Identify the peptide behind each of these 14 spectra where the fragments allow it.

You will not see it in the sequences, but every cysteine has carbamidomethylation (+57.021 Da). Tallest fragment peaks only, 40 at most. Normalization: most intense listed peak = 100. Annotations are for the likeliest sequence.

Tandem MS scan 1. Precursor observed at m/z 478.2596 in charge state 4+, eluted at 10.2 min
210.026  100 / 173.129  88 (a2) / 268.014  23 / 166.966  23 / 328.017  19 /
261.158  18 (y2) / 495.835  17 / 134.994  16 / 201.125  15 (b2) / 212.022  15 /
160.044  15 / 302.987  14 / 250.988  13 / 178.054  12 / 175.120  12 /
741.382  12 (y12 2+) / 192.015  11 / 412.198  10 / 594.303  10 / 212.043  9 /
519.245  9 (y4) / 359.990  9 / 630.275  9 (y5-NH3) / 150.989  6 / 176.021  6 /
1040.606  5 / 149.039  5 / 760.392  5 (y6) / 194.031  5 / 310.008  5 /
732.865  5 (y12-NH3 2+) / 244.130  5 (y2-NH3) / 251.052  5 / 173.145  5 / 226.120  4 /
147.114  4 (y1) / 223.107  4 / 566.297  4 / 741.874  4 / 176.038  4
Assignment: SLVKNDHVKQLQEENK with an M+1 precursor, 0.90

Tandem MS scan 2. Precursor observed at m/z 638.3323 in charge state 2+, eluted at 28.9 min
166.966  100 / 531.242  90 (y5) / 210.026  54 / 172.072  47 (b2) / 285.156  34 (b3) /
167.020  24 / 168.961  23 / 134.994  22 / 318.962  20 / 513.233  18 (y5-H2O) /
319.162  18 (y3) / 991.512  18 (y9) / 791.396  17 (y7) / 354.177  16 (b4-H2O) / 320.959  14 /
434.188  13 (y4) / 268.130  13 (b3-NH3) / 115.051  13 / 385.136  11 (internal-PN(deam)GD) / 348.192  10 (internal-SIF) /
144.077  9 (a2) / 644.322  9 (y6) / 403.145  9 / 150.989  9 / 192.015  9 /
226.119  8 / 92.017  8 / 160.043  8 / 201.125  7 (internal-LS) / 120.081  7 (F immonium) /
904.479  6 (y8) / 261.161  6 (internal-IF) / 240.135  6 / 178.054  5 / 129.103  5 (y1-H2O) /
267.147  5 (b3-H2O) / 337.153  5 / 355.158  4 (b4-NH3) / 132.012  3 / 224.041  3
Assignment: NGLSIFLPN(deam)GDK, 0.99

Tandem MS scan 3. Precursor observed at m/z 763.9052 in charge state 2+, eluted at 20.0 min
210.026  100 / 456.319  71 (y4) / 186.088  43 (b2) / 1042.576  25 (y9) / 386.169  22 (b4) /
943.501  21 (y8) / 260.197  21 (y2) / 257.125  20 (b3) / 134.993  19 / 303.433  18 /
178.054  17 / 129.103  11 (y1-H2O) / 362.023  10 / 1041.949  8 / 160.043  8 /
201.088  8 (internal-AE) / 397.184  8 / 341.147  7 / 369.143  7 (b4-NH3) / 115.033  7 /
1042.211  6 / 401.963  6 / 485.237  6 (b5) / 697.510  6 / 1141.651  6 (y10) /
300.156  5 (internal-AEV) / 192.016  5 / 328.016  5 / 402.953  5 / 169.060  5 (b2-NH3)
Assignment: ANAEVVNNCVPVLK, 0.99

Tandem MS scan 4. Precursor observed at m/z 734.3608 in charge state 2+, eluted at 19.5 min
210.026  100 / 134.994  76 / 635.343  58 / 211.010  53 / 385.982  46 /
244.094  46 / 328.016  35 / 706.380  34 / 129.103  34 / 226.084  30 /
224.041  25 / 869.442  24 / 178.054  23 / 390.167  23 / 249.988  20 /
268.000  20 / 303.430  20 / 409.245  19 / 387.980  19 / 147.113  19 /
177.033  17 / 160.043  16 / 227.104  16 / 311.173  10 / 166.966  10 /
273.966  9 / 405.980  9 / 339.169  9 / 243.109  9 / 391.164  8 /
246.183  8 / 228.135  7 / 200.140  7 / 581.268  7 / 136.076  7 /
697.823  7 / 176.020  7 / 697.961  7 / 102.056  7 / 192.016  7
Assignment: unidentified

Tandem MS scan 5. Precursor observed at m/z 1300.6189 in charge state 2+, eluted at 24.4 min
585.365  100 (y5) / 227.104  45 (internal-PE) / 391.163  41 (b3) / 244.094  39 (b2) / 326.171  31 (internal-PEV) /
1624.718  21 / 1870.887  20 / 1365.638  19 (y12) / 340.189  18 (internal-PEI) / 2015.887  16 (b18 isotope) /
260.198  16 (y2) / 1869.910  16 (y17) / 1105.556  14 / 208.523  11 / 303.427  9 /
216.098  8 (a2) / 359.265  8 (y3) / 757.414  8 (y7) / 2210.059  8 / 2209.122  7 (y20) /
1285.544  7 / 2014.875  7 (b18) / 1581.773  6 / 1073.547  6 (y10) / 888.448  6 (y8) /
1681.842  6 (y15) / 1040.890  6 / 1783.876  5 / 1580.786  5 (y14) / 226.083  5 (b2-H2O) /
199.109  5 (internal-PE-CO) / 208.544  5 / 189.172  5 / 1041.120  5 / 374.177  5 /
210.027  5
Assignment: NEFPEISTTSKYEANMGDPEVLK with an M+1 precursor, 0.99

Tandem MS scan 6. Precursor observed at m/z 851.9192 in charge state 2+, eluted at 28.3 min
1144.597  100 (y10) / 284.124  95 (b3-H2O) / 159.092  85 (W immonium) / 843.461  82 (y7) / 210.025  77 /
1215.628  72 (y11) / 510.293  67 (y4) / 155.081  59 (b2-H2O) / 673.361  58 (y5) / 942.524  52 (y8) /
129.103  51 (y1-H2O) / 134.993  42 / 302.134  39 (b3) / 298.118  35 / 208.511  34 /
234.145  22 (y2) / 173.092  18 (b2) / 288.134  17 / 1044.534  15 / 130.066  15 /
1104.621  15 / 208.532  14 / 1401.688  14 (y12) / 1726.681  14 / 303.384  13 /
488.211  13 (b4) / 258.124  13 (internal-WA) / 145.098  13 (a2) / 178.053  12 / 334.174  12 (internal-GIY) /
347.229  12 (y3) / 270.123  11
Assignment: ATEWASDVGIYYLSK, 0.99

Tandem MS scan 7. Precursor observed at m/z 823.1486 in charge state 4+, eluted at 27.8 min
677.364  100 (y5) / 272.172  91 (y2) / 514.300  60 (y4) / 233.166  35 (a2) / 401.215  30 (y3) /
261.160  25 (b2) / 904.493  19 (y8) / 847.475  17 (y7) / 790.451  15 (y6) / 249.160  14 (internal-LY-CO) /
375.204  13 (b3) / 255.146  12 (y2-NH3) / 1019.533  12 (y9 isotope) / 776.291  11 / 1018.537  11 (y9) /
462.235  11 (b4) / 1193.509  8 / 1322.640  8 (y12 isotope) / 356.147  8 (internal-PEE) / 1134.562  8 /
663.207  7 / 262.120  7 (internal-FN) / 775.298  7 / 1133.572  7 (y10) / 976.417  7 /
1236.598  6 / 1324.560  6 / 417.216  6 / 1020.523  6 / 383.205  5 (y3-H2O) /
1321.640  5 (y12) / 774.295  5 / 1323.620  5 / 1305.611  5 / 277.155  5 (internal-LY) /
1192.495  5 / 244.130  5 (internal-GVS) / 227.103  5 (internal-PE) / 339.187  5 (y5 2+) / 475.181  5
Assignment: IFNSPEEYKFNTNIN(deam)GVSTDNGGLYIEPR, 0.55; IFNSPEEYKFNTN(deam)INGVSTDNGGLYIEPR, 0.10; IFNSPEEYKFN(deam)TNINGVSTDNGGLYIEPR, 0.10; IFNSPEEYKFNTNINGVSTDNGGLYIEPR with an M+1 precursor, 0.05; something unlisted, 0.20

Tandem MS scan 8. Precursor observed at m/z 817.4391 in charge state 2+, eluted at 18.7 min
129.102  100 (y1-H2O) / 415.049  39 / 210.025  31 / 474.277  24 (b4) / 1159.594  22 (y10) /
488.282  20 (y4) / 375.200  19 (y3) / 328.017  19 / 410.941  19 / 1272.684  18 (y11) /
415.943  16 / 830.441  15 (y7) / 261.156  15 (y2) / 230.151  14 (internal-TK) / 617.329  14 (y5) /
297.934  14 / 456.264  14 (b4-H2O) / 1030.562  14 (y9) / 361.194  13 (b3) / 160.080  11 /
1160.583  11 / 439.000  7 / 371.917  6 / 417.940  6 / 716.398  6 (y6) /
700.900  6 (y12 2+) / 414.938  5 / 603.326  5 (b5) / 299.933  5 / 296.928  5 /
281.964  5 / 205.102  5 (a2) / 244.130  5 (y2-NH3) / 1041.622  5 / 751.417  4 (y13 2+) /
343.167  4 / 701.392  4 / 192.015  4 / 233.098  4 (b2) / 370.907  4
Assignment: MTKLESLNVELNNK with an M+1 precursor, 0.99

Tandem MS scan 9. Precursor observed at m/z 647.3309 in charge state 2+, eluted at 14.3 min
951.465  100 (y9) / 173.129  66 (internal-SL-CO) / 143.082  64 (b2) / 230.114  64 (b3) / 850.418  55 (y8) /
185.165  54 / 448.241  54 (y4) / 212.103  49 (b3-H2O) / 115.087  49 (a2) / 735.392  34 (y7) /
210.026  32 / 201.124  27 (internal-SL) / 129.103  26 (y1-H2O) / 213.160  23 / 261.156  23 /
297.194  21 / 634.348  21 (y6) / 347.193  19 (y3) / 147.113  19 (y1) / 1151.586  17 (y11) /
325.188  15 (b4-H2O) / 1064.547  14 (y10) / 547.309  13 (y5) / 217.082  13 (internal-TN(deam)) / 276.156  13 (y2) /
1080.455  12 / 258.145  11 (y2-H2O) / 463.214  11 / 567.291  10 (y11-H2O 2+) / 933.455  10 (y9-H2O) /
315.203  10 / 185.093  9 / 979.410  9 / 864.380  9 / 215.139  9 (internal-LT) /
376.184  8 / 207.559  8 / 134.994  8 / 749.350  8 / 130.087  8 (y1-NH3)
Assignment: AASLTN(deam)TSVTAEK, 0.99

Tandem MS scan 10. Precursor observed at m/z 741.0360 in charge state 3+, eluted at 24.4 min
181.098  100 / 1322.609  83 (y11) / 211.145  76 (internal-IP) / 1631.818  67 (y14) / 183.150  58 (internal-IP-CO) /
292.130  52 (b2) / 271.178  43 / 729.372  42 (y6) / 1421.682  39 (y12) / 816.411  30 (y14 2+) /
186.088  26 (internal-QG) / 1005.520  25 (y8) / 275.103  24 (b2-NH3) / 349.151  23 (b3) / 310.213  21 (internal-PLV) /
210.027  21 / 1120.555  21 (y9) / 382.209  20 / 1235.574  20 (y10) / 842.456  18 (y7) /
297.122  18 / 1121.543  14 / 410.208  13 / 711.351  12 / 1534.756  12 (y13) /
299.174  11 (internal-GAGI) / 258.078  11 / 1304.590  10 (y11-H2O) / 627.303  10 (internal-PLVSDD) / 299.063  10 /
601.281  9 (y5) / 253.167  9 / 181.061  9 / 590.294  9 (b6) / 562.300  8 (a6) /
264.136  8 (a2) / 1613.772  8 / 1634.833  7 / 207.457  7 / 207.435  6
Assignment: YQGAGIPLVSDDYLKD(-h2o)HGYK, 0.85; something unlisted, 0.15

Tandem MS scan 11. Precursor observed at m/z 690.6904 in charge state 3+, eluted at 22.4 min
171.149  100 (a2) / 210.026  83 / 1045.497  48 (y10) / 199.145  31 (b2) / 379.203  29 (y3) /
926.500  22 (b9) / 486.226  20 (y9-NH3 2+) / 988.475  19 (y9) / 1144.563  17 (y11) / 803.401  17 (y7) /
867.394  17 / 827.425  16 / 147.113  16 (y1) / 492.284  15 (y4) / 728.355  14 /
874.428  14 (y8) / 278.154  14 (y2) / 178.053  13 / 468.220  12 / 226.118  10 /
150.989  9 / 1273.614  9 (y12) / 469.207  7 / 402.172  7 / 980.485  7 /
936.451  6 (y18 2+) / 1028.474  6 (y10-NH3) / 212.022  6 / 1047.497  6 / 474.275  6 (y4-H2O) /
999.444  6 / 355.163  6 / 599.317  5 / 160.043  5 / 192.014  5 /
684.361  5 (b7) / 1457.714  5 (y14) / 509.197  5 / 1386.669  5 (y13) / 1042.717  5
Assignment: VVGNDKALEVGNAD(-h2o)DVLTMK, 0.45; VVGNDKALEVGNADD(-h2o)VLTMK, 0.45

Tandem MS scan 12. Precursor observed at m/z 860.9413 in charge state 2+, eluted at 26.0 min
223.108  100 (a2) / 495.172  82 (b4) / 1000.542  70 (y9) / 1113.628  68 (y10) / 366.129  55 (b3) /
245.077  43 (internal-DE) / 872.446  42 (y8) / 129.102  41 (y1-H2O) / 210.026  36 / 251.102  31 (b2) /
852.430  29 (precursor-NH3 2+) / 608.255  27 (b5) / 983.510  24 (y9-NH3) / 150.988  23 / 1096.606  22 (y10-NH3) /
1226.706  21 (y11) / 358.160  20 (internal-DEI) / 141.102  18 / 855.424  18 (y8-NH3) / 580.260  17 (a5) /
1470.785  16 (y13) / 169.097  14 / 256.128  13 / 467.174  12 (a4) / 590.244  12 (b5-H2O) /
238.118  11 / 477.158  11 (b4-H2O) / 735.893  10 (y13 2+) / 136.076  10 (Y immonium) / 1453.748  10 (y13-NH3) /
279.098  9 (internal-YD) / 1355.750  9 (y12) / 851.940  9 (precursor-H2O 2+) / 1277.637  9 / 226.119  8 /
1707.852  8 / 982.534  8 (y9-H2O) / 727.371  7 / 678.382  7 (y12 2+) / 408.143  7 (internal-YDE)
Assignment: SYDEIIKKLSD(-h2o)DANK, 0.15; SYDEIIKKLSDD(-h2o)ANK, 0.15; SYDEIIKKLS(-h2o)DDANK, 0.10; something unlisted, 0.60

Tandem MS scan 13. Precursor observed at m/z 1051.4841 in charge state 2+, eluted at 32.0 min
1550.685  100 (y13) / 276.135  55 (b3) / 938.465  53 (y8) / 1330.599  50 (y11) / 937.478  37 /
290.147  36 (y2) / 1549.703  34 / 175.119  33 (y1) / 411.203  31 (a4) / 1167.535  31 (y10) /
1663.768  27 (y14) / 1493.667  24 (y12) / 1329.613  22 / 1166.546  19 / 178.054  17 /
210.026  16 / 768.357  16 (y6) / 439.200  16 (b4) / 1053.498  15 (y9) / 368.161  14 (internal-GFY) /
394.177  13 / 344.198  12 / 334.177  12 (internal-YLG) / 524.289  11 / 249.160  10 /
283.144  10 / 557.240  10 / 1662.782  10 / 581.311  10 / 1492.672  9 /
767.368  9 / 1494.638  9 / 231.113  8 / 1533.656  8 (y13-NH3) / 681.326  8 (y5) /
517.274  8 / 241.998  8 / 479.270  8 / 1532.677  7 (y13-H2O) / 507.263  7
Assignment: AGFYLGYYNDGLSYLN(deam)DR, 0.95

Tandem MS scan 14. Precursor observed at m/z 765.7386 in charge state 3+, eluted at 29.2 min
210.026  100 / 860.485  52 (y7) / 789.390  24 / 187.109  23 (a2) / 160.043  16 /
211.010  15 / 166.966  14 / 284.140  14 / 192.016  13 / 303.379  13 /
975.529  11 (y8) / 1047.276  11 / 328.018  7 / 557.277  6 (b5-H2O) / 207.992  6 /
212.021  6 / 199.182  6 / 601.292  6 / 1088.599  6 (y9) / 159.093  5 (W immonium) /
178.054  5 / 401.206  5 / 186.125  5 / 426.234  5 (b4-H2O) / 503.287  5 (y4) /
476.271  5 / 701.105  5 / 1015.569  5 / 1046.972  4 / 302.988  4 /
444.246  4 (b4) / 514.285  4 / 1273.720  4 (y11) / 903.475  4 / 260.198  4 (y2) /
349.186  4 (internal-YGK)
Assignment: DVKTMPWYGKIDPFINELK with an M+1 precursor, 0.90

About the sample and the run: The proteins were cleaved with trypsin. These are HCD spectra acquired on Q Exactive HF.